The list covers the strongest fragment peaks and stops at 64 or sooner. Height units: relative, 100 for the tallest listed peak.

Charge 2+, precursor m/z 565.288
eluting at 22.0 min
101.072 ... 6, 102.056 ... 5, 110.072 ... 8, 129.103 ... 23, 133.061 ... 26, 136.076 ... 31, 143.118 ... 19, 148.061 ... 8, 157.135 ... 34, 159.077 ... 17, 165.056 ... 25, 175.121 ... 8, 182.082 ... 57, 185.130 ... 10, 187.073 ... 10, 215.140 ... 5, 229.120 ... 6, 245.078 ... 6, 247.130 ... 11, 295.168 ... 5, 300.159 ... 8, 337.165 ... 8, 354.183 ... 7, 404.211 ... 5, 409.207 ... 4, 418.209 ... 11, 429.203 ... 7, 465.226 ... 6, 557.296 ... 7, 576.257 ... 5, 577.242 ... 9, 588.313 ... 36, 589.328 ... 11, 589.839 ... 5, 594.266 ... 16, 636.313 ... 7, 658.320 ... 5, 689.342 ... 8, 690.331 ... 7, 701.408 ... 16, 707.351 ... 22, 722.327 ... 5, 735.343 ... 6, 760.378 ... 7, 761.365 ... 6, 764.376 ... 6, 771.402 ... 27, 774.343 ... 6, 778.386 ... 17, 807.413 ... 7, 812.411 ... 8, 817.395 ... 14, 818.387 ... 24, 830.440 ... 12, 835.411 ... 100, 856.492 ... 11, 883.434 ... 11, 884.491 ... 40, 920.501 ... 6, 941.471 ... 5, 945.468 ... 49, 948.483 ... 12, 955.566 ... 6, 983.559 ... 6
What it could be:
  QAHQELAGIY	0.99
Modifications: none | Formula: C50H76N14O16 | Explained intensity: 49% | Cleavages seen: 7 of 9 | Neutral mass: 1128.561 Da | Cleavage: one end was not made by the enzyme
Labelled peaks: 101.072 a1 | 102.056 imm. E | 110.072 imm. H | 136.076 imm. Y | 157.135 internal-LA-CO | 182.082 y1 | 185.130 internal-LA | 295.168 y2 | 337.165 b3 | 354.183 b6²⁺ | 409.207 b8-H2O²⁺ | 418.209 b8²⁺ | 465.226 b4 | 576.257 b5-H2O | 577.242 b5-NH3 | 594.266 b5 | 689.342 b6-H2O | 690.331 b6-NH3 | 707.351 b6 | 760.378 b7-H2O | 761.365 b7-NH3 | 778.386 b7 | 807.413 a8 | 817.395 b8-H2O | 818.387 b8-NH3 | 835.411 b8 | 920.501 a9 | 948.483 b9

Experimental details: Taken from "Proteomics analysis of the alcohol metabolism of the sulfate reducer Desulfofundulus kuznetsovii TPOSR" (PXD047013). Source species: Desulfofundulus sp. TPOSR. The digest was prepared with trypsin. Precursors were fragmented using HCD; instrument: Orbitrap Exploris 480.